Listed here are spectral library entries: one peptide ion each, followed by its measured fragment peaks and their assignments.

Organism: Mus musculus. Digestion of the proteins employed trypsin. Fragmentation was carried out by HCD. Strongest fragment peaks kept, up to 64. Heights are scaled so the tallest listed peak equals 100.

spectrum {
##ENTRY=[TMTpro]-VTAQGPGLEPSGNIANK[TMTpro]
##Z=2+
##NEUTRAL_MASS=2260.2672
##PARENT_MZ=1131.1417
ProductMz,intensity (%),annotation
138.055,4,
148.794,4,
154.740,5,
174.160,13,
178.211,9,
184.097,14,
191.931,5,
194.916,4,
203.422,4,
206.083,4,
213.936,4,
219.113,5,
222.322,5,
230.170,10,
232.177,7,
233.180,9,
287.397,5,
305.214,27,tag ion
331.224,5,
338.769,5,
356.156,8,internal-PSGN
376.289,19,a_1
388.289,8,
404.283,51,b_1
427.346,6,
451.321,34,y_1
452.213,5,
461.304,8,
505.331,24,b_2
548.374,9,a_3
565.363,36,y_2
576.368,34,b_3
593.395,6,
607.755,5,
636.400,35,y_3
638.041,5,
676.433,11,a_4
690.919,5,
704.427,57,b_4
735.331,6,
749.487,13,y_4
761.448,41,b_5
779.431,7,y_13(2+)
863.526,9,y_5
915.523,14,b_7
920.549,15,y_6
1000.613,18,a_8
1007.582,6,y_7
1028.608,27,b_8
1039.686,6,
1087.610,11,y_8-NH3
1104.635,100,y_8
1122.133,11,precursor-H2O(2+)
1140.623,7,b_9-NH3
1157.650,59,b_9
1195.900,6,
1215.662,6,y_9-H2O
1233.108,6,
1233.673,15,y_9
1500.836,18,y_12
1512.793,7,b_13
1557.858,22,y_13
1630.764,5,
1798.604,6,
}
How sure: 0.99

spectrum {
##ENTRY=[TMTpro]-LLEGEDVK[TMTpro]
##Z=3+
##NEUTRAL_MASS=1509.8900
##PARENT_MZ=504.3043
ProductMz,intensity (%),annotation
120.081,3,
141.066,2,
149.045,2,
150.044,2,
159.076,4,internal-EG-CO
167.055,10,
168.055,3,
169.061,2,internal-EG-H2O
170.045,3,
175.119,3,
187.071,12,internal-EG
187.108,11,internal-DV-CO
198.076,2,
215.102,2,internal-DV
227.066,4,internal-ED-H2O
230.170,4,
232.177,4,
233.180,10,
239.095,3,
243.134,2,internal-LE
245.077,3,internal-ED
281.051,2,
284.088,2,internal-GED-H2O
298.103,2,
299.062,21,
300.062,21,
302.098,7,internal-GED
305.215,12,tag ion
321.210,5,
323.225,2,
330.716,2,
333.209,2,y_3(2+)
336.220,2,
344.977,5,
345.977,7,
359.029,2,
360.029,4,
388.288,4,
390.304,7,a_1
395.121,2,
413.130,2,
415.037,2,
416.038,9,
418.299,39,b_1
419.258,4,
433.274,2,
450.318,3,
451.320,100,y_1
517.368,2,
531.383,37,b_2
550.389,18,y_2
607.338,3,
632.431,4,a_3
660.426,31,b_3
665.417,14,y_3
699.439,2,b_4-H2O
717.448,20,b_4
729.409,2,
818.496,2,a_5
846.493,6,b_5
847.512,2,
848.448,2,
851.481,2,y_5
961.518,24,b_6
}
How sure: 0.99

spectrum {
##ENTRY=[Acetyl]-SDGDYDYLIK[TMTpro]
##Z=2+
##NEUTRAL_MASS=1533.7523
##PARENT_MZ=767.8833
ProductMz,intensity (%),annotation
120.081,8,
136.076,23,Y immonium
173.056,6,internal-DG
178.202,10,
183.113,3,
183.313,3,
191.446,3,
198.088,3,
216.098,5,
225.196,5,
227.066,15,b_2-H2O
230.170,10,
230.580,3,
232.177,5,
245.077,6,b_2
249.160,3,
251.103,5,internal-DY-CO
259.216,3,
279.098,15,internal-DY
288.083,53,internal-DGD
291.334,3,
302.099,18,b_3
305.215,10,tag ion
309.318,3,
344.082,3,
371.121,3,
388.288,5,
392.181,4,internal-DYL
394.125,7,internal-DYD
399.115,16,b_4-H2O
406.262,3,
417.125,37,b_4
418.298,6,
426.198,4,
433.134,6,
441.422,3,
442.161,4,internal-YDY
450.317,5,
451.147,14,internal-DGDY
451.320,100,y_1
506.334,4,
516.172,3,
548.162,10,
550.390,5,
562.179,7,b_5-H2O
564.404,70,y_2
566.173,32,
580.191,10,b_5
616.956,4,
637.326,3,
677.205,14,b_6-H2O
677.489,24,y_3
686.916,4,
695.217,7,b_6
735.950,5,
840.553,15,y_4
865.861,5,
955.578,9,y_5
1011.516,4,
1071.039,6,
1071.336,3,
1071.541,9,
1401.674,4,
1414.731,4,
}
How sure: 0.99